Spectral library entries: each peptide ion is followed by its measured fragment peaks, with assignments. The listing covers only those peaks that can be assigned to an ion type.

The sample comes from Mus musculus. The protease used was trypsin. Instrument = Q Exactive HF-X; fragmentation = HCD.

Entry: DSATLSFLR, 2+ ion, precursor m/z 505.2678
#1 807.4733[44] = y7
#2 736.4359[85] = y6
#3 635.3883[77] = y5
#4 522.3049[100] = y4
#5 435.2734[18] = y3
#6 395.2366[13] = y7-18^2
#7 375.1512[11] = b4
#8 357.1400[27] = b4-18
#9 274.1028[12] = b3
#10 256.0930[47] = b3-18
#11 203.0664[35] = b2
#12 185.0560[54] = b2-18
#13 175.1193[42] = y1
#14 175.0717[44] = a2
#15 120.0812[42] = imm. F
How sure: confident, 99%